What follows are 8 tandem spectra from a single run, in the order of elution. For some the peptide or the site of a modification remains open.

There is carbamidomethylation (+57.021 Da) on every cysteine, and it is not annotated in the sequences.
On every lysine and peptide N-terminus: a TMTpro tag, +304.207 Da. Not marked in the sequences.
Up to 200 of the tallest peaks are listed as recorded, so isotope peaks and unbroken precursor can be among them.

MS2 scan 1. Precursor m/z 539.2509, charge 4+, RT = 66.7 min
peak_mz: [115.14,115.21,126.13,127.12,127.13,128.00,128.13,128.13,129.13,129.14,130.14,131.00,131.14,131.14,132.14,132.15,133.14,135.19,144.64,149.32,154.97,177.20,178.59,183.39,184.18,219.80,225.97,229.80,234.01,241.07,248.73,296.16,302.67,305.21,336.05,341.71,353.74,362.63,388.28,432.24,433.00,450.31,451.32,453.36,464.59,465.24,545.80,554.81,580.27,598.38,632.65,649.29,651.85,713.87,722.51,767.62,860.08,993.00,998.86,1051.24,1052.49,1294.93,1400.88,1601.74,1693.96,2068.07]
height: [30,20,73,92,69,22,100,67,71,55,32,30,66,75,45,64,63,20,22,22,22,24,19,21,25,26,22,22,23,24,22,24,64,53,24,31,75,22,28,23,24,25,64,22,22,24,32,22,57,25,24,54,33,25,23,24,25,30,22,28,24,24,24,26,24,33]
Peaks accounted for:
m/z 451.32: y1 +K
m/z 353.74: y3 2+ +VR
m/z 554.81: y7 2+
m/z 465.24: b1 +C
m/z 580.27: b2 +D
m/z 545.80: y7-H2O 2+
m/z 651.85: y9-H2O 2+
m/z 649.29: b3-H2O
m/z 305.21: whole tag
m/z 126.13: reporter ion
m/z 127.12: reporter ion
m/z 127.13: reporter ion
m/z 128.13: reporter ion
m/z 128.13: reporter ion
m/z 129.13: reporter ion
m/z 129.14: reporter ion
m/z 130.14: reporter ion
m/z 131.14: reporter ion
m/z 131.14: reporter ion
m/z 132.14: reporter ion
m/z 132.15: reporter ion
m/z 133.14: reporter ion
Peptide matches:
1. CDSS[+79.9663]PDSAEDVRK [35%]
2. CDSSPDS[+79.9663]AEDVRK [30%]
3. CDS[+79.9663]SPDSAEDVRK [25%]
Too few site-determining ions to place the modification firmly.

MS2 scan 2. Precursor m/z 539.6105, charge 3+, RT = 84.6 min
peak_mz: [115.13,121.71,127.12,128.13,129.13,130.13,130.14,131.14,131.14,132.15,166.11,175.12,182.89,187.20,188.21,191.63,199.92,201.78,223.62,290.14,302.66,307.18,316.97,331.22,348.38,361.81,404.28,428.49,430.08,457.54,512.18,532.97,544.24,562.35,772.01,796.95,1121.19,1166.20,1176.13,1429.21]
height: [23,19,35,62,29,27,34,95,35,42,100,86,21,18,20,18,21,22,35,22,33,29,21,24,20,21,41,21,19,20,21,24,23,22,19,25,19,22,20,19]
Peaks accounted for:
m/z 175.12: y1 +R
m/z 331.22: y2 +R
m/z 166.11: y2 2+
m/z 223.62: y3 2+ +D
m/z 404.28: b1 +V
m/z 562.35: b3 +AS
m/z 544.24: y4-NH3
m/z 127.12: reporter ion
m/z 128.13: reporter ion
m/z 129.13: reporter ion
m/z 130.13: reporter ion
m/z 130.14: reporter ion
m/z 131.14: reporter ion
m/z 131.14: reporter ion
m/z 132.15: reporter ion
Peptide matches:
1. VASS[+79.9663]TLLDDRR [50%]
2. VASST[+79.9663]LLDDRR [40%]
3. VAS[+79.9663]STLLDDRR [5%]
Too few site-determining ions to place the modification firmly.
Protein: General vesicular transport factor p115 (USO1, O60763); Taxon: Homo sapiens

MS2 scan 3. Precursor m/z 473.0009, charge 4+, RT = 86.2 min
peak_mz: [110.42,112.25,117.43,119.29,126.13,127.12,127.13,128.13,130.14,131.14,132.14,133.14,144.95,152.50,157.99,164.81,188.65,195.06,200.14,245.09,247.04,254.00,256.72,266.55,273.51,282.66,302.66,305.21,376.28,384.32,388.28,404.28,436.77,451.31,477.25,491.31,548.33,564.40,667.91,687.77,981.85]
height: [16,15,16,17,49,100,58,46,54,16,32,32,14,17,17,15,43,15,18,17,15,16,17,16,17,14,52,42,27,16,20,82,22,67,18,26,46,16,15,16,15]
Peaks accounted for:
m/z 451.31: y1 +K
m/z 564.40: y2 +L
m/z 436.77: y5 2+ +PPN
m/z 404.28: b1 +V
m/z 491.31: b2 +S
m/z 548.33: b3 +G
m/z 376.28: a1
m/z 305.21: whole tag
m/z 126.13: reporter ion
m/z 127.12: reporter ion
m/z 127.13: reporter ion
m/z 128.13: reporter ion
m/z 130.14: reporter ion
m/z 131.14: reporter ion
m/z 132.14: reporter ion
m/z 133.14: reporter ion
Peptide matches:
1. VSGSSQS[+79.9663]PPNLK [55%]
2. VSGSS[+79.9663]QSPPNLK [30%]
3. VSGS[+79.9663]SQSPPNLK [10%]
Too few site-determining ions to place the modification firmly.
Protein: A-kinase anchor protein 3 (AKAP3, O75969); Taxon: Homo sapiens

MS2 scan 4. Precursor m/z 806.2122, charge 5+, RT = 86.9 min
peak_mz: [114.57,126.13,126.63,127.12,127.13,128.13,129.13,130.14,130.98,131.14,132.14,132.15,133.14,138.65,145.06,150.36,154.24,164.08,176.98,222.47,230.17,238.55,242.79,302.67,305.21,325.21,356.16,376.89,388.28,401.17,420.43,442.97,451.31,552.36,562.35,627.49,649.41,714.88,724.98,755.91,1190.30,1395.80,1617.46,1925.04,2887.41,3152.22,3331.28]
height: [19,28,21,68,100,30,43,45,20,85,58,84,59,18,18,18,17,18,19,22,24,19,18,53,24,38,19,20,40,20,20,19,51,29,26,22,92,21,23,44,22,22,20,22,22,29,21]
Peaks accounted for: none
Peptide matches: unidentified

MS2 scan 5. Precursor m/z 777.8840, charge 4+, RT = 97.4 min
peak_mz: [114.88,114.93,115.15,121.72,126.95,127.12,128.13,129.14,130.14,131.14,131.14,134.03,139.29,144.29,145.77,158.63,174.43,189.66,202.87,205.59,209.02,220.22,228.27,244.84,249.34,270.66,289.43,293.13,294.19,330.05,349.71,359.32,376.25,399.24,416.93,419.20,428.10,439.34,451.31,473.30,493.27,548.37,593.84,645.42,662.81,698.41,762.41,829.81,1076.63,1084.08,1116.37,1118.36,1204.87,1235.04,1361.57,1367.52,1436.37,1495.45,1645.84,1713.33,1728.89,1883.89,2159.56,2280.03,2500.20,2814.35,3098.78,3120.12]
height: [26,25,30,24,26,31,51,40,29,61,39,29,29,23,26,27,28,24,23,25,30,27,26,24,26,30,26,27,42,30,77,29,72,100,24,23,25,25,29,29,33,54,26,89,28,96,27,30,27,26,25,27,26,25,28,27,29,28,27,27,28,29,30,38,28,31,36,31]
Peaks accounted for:
m/z 451.31: y1 +K
m/z 548.37: y2 +P
m/z 645.42: y3 +P
m/z 376.25: b1 +A
m/z 473.30: b2 +P
m/z 698.41: b4 +PQ
m/z 493.27: int PPQVA
m/z 127.12: reporter ion
m/z 128.13: reporter ion
m/z 129.14: reporter ion
m/z 130.14: reporter ion
m/z 131.14: reporter ion
m/z 131.14: reporter ion
Peptide matches:
1. APPQVAVAAGT[+79.9663]PNTS[+79.9663]GSIHENPPK [30%]
2. APPQVAVAAGT[+79.9663]PNT[+79.9663]SGSIHENPPK [20%]
3. APPQVAVAAGT[+79.9663]PNTSGS[+79.9663]IHENPPK [20%]
4. APPQVAVAAGTPNTS[+79.9663]GS[+79.9663]IHENPPK [5%]
Too few site-determining ions to place the modification firmly.

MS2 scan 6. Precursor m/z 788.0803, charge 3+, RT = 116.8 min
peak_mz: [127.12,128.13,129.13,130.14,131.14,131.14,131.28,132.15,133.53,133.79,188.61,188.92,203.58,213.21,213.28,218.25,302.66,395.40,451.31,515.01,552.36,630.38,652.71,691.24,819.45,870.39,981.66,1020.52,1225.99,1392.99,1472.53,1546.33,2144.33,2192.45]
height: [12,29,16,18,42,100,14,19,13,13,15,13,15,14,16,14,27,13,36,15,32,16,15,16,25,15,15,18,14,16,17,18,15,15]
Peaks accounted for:
m/z 451.31: y1 +K
m/z 552.36: y2 +T
m/z 819.45: b5
m/z 1020.52: b7 +SN
m/z 127.12: reporter ion
m/z 128.13: reporter ion
m/z 129.13: reporter ion
m/z 130.14: reporter ion
m/z 131.14: reporter ion
m/z 131.14: reporter ion
m/z 132.15: reporter ion
Peptide matches:
1. GLTQDSNLPSLT[+79.9663]QATK [60%]
2. GLTQDSNLPS[+79.9663]LTQATK [20%]
3. GLTQDSNLPSLTQAT[+79.9663]K [5%]
Too few site-determining ions to place the modification firmly.
Protein: Uncharacterized protein SPEM3 (SPEM3, A0A1B0GUW6); Taxon: Homo sapiens

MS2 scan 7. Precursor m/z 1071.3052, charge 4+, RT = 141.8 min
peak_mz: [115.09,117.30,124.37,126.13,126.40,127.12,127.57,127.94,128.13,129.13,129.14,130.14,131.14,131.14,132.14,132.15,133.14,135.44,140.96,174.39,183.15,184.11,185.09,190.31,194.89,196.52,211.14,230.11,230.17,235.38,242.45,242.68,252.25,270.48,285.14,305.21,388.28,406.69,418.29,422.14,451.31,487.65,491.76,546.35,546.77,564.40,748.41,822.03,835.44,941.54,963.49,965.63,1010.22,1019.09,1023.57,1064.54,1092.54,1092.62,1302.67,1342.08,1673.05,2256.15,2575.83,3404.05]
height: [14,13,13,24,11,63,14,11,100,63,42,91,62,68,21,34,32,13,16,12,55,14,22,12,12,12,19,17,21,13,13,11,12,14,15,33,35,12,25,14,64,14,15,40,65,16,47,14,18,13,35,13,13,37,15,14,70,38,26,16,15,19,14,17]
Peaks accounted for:
m/z 451.31: y1 +K
m/z 564.40: y2 +I
m/z 418.29: b1 +L
m/z 546.35: b2 +Q
m/z 748.41: b4 +SD
m/z 835.44: b5 +S
m/z 963.49: b6 +Q
m/z 1092.54: b7 +E
m/z 1302.67: b9 +PI
m/z 1092.62: y7-H3PO4
m/z 1019.09: y13-H3PO4 2+
m/z 1064.54: a7
m/z 305.21: whole tag
m/z 126.13: reporter ion
m/z 127.12: reporter ion
m/z 128.13: reporter ion
m/z 129.13: reporter ion
m/z 129.14: reporter ion
m/z 130.14: reporter ion
m/z 131.14: reporter ion
m/z 131.14: reporter ion
m/z 132.14: reporter ion
m/z 132.15: reporter ion
m/z 133.14: reporter ion
Peptide matches:
1. LQSDSQEPILTTQTWDPSISQKPSNT[+79.9663]FIK [50%]
2. LQSDSQEPILTTQTWDPSISQKPS[+79.9663]NTFIK [35%]
Too few site-determining ions to place the modification firmly.
Protein: Cilia- and flagella-associated protein 70 (CFAP70, Q5T0N1); Taxon: Homo sapiens

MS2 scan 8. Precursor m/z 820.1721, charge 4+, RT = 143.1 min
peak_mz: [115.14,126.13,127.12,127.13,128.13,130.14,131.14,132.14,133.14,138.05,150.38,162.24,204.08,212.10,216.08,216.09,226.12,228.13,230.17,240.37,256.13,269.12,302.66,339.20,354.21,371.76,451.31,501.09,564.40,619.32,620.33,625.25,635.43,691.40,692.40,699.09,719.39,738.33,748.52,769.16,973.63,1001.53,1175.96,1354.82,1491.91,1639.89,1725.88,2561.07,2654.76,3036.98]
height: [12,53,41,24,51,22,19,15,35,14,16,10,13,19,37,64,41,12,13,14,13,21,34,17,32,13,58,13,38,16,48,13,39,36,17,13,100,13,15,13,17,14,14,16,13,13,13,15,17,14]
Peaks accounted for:
m/z 451.31: y1 +K
m/z 564.40: y2 +L
m/z 635.43: y3 +A
m/z 748.52: y4 +L
m/z 973.63: y6 +PQ
m/z 1354.82: y11
m/z 620.33: b5
m/z 719.39: b6 +V
m/z 691.40: a6
m/z 212.10: int PGG
m/z 228.13: int GGL
m/z 256.13: int PGT
m/z 269.12: int GGPG
m/z 339.20: int LPQ
m/z 126.13: reporter ion
m/z 127.12: reporter ion
m/z 127.13: reporter ion
m/z 128.13: reporter ion
m/z 130.14: reporter ion
m/z 131.14: reporter ion
m/z 132.14: reporter ion
m/z 133.14: reporter ion
m/z 692.40: a6 iso1
Peptide matches:
1. GSGGGVPGGS[+79.9663]ETGGLGGPGTPGGGLPQLALK [45%]
2. GSGGGVPGGSETGGLGGPGT[+79.9663]PGGGLPQLALK [35%]
3. GSGGGVPGGSET[+79.9663]GGLGGPGTPGGGLPQLALK [10%]
Too few site-determining ions to place the modification firmly.
Protein: Peroxisomal membrane protein 11B (PEX11B, O96011); Taxon: Homo sapiens

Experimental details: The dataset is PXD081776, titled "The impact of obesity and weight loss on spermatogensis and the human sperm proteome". This sample is of Homo sapiens origin. Obese participants were followed before and 3 and 6 months after bariatric surgery, and compared with normal-weight controls. Sperm and seminal fluid proteomes and phosphoproteomes were measured with TMT labelling. The proteins had been digested by trypsin. Measured on Q Exactive (HCD).